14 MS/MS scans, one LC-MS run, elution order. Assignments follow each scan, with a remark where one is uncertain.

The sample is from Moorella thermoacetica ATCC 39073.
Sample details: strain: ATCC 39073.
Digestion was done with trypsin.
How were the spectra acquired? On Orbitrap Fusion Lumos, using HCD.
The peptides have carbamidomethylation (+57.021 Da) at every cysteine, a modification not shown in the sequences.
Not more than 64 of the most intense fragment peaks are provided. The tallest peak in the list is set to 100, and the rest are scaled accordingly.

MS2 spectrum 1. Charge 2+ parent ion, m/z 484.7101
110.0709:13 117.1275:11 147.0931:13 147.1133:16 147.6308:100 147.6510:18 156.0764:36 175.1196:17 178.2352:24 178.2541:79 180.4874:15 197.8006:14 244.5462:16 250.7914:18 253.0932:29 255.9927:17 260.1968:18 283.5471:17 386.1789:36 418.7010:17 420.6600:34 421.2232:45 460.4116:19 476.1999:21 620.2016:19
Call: unknown

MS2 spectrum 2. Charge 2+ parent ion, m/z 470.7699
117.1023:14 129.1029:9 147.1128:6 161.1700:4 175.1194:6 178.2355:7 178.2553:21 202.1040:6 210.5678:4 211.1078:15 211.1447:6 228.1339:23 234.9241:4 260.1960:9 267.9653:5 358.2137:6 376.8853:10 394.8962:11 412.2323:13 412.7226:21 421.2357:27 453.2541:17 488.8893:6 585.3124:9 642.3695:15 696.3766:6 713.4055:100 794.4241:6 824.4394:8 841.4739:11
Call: VQAQRPNK
Posterior probability: 90%
Elemental formula: C39H69N15O12
Mass error: +0.2 ppm
What each peak is:
ion	m/z
y1	147.1128
y3	358.2137
y5	642.3695
y6	713.4055
y7	841.4739
y7^2	421.2357
b2	228.1339
b7	794.4241
y1-H2O	129.1029
y6-NH3	696.3766
y7-NH3	824.4394
y7-NH3^2	412.7226
b2-NH3	211.1078
internal AQRP	453.2541

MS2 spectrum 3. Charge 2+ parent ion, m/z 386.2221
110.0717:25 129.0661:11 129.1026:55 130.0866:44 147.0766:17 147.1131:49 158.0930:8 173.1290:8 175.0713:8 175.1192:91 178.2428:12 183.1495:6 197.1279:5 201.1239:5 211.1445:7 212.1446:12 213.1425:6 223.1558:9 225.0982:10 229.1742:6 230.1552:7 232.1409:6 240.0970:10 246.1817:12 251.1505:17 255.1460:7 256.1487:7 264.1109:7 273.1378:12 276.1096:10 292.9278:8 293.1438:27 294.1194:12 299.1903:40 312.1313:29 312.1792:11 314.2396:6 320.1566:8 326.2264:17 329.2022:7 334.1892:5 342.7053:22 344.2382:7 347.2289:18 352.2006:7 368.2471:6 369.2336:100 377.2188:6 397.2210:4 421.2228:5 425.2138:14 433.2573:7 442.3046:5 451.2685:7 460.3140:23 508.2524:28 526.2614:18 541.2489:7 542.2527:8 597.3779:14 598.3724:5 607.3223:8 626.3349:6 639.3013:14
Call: not identified

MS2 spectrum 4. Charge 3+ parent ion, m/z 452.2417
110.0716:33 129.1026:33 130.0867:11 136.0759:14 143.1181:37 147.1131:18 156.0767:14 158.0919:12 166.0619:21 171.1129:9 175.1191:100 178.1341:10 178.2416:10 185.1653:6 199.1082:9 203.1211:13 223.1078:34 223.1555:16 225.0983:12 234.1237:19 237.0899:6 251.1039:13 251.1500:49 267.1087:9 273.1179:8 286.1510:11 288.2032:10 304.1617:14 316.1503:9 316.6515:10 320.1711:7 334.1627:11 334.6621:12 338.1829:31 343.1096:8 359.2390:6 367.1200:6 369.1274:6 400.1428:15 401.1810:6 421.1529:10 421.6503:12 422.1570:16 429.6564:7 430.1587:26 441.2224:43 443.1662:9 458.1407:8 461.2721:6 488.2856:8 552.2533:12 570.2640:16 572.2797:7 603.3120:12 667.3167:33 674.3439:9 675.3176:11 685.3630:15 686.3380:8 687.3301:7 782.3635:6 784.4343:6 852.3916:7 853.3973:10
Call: AVTGNQVSHSNIK
Posterior probability: 85%
Elemental formula: C56H95N19O20
Mass error: +2.4 ppm
What each peak is:
ion	m/z
y1	147.1131
y4	461.2721
y6	685.3630
y7	784.4343
b2	171.1129
y1-H2O	129.1026
y1-NH3	130.0867
a2	143.1181
imm(H)	110.0716

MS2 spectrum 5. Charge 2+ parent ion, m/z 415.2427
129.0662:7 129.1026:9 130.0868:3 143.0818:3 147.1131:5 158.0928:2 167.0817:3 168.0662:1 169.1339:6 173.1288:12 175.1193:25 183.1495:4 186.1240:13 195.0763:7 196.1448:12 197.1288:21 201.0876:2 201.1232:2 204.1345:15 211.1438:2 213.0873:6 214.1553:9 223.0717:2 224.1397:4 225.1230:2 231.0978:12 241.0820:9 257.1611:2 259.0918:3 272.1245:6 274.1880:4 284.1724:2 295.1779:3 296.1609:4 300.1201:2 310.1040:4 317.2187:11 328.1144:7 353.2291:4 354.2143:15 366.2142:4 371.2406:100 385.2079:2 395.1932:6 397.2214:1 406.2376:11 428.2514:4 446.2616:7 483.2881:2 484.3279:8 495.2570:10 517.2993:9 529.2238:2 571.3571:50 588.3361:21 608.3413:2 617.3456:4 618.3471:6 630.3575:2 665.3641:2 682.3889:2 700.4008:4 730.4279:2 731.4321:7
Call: QIAAELGK
Posterior probability: 90%
Elemental formula: C36H64N10O12
Mass error: +0.4 ppm
What each peak is:
ion	m/z
y1	147.1131
y2	204.1345
y3	317.2187
y4	446.2616
y5	517.2993
y6	588.3361
y1-H2O	129.1026
y1-NH3	130.0868
y2-H2O	186.1240
y4-H2O	428.2514
b2-H2O	224.1397
b2-NH3	225.1230
b3-H2O	295.1779
b3-NH3	296.1609
b4-H2O	366.2142
b5-H2O	495.2570
b6-H2O	608.3413
b7-H2O	665.3641
a2	214.1553
parent-H2O^2	406.2376
internal AAE	272.1245
internal IAAE	385.2079
Probable second peptide in the scan: EESLPVR/2 at m/z 415.22, with y1 175.1193, b2 259.0918, y2 274.1880, y3 371.2406, y4 484.3279, y5 571.3571, y6 700.4008

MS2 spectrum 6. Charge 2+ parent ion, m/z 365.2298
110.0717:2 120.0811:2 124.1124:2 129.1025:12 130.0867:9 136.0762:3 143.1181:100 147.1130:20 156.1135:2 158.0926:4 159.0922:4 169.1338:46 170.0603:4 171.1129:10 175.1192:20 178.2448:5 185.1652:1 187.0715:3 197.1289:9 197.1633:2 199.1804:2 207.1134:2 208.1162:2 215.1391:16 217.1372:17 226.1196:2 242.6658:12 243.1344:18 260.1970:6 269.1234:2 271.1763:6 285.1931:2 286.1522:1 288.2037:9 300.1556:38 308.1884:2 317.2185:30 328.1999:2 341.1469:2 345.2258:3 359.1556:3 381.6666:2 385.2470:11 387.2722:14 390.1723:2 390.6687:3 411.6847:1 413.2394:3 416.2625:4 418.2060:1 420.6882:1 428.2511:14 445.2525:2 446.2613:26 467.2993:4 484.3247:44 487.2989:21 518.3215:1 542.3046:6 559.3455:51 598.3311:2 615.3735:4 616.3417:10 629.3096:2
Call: GIIEGIK
Posterior probability: 85%
Elemental formula: C33H60N8O10
Mass error: +2.5 ppm
What each peak is:
ion	m/z
y1	147.1130
y2	260.1970
y3	317.2185
y4	446.2613
y5	559.3455
b2	171.1129
b4	413.2394
y1-H2O	129.1025
y1-NH3	130.0867
y4-H2O	428.2511
a2	143.1181
a4	385.2470
internal EG	187.0715
internal IE-CO	215.1391
internal IE	243.1344
internal IEG	300.1556

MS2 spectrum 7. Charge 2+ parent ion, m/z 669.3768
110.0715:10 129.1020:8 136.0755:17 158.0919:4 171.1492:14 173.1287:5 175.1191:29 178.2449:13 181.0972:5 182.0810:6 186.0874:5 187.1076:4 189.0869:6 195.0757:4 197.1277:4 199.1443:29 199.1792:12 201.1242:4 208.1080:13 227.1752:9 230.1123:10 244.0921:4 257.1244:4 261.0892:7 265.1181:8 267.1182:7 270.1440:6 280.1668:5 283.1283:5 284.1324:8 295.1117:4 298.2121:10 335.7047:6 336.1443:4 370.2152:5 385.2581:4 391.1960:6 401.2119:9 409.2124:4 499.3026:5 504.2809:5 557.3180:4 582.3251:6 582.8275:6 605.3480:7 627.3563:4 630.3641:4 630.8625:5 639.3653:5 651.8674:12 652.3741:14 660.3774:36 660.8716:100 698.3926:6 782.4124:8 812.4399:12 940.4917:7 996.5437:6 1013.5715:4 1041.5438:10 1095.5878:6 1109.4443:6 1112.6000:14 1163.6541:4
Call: unknown

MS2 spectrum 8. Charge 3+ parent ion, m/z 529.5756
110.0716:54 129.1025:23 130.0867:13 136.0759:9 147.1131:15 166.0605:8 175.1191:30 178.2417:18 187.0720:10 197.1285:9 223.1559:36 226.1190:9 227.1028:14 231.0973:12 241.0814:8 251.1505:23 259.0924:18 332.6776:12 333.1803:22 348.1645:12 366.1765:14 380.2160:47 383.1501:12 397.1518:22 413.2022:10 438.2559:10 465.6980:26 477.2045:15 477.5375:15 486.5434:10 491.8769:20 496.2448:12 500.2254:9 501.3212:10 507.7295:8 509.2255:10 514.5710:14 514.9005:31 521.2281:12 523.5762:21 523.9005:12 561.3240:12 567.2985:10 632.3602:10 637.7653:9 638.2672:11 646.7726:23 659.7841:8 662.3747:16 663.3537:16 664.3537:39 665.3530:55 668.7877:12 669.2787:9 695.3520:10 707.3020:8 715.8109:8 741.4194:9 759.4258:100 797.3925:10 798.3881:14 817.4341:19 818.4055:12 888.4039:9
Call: unidentified

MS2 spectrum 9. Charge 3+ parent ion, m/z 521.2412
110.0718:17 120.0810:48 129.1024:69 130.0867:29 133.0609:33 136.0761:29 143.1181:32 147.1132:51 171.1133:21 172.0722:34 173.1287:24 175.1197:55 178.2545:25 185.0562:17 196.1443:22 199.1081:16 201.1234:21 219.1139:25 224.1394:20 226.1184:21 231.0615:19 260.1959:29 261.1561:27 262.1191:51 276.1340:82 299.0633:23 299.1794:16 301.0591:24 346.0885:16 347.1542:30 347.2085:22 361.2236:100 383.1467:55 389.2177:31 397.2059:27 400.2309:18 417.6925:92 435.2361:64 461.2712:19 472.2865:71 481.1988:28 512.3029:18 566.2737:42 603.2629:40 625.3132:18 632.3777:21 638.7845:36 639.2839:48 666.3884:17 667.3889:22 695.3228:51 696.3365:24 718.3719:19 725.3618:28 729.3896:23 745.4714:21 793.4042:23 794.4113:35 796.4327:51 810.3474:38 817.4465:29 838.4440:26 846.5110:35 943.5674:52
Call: none found

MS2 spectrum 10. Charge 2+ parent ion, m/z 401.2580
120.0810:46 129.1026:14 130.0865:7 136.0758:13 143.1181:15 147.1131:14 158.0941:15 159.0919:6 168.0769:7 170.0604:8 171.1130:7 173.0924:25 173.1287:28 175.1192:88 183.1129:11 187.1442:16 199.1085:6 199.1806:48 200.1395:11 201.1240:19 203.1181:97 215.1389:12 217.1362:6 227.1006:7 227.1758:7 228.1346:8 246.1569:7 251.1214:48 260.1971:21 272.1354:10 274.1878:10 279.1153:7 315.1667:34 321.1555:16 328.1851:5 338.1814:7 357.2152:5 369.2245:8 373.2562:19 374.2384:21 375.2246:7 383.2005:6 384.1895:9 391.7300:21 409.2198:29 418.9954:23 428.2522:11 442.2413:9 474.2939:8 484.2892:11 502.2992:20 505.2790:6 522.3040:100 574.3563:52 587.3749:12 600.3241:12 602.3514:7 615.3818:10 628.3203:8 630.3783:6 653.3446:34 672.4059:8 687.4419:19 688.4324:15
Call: LTIVDLK
Posterior probability: 90%
Elemental formula: C37H68N8O11
Mass error: +0.9 ppm
What each peak is:
ion	m/z
y1	147.1131
y2	260.1971
y3	375.2246
y4	474.2939
y5	587.3749
y6	688.4324
b2	215.1389
y1-H2O	129.1026
y1-NH3	130.0865
y3-H2O	357.2152
a2	187.1442

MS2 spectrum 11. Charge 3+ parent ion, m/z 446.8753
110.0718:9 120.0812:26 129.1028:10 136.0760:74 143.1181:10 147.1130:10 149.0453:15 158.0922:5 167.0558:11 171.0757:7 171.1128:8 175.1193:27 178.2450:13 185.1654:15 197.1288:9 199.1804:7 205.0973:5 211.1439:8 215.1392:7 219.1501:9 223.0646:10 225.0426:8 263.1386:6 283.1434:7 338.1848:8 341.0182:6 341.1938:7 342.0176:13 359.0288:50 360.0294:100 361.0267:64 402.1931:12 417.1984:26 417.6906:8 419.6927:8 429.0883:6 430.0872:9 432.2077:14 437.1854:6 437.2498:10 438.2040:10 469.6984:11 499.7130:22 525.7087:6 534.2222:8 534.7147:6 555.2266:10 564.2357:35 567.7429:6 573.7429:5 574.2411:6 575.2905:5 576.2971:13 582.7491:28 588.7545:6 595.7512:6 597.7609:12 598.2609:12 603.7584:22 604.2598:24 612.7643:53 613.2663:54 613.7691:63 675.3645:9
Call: no reliable match

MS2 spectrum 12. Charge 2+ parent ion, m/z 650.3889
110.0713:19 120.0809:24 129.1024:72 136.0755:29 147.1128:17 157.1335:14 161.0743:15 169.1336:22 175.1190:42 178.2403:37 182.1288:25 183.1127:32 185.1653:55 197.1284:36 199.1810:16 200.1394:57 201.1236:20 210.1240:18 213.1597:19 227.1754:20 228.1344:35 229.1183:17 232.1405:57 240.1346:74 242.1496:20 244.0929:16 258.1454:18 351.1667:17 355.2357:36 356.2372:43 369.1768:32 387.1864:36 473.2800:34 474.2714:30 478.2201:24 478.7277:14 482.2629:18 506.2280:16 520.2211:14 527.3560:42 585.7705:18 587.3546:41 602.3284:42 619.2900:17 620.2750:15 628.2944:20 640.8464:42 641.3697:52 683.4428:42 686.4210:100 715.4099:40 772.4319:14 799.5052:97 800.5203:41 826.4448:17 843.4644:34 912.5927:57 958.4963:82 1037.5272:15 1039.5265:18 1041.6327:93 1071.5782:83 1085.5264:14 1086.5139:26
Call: unknown
Some peaks fit a peptide that may have been co-isolated: EKEIIVLLEGR/2 at m/z 649.89, with y1 175.1190, y2 232.1405, b2 258.1454, b3 387.1864, y5 587.3546, y6 686.4210, y7 799.5052, y8 912.5927, y9 1041.6327

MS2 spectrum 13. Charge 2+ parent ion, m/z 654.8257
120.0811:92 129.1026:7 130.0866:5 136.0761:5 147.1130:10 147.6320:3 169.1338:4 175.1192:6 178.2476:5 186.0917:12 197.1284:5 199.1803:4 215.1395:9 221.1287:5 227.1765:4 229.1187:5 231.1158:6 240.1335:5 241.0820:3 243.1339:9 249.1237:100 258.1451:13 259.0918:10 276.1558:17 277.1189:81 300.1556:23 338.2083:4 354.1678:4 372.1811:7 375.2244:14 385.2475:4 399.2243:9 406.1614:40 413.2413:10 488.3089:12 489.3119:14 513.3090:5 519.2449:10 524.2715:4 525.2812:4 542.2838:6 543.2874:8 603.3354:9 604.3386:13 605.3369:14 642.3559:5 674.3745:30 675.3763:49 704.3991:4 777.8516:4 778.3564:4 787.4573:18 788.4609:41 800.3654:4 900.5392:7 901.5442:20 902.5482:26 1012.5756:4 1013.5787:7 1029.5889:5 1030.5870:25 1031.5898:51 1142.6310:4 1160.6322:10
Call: not identified
Some peaks fit a peptide that may have been co-isolated: FEELIADLVEK/2 at m/z 653.35, with y1 147.1130, y2 276.1558, b2 277.1189, y3 375.2244, b3 406.1614, y4 488.3089, b4 519.2449, y5 603.3354, y6 674.3745, y7 787.4573, y8 900.5392, y9 1029.5889

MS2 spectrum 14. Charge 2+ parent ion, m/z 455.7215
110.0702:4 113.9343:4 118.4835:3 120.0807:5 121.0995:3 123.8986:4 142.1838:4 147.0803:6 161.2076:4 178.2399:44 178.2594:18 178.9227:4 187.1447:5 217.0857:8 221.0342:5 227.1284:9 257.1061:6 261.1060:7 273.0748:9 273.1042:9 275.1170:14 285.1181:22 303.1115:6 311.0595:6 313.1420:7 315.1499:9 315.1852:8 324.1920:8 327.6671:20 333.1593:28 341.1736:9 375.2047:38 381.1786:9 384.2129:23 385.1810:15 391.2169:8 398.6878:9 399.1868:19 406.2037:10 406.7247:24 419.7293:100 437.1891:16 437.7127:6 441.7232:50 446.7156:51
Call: no confident match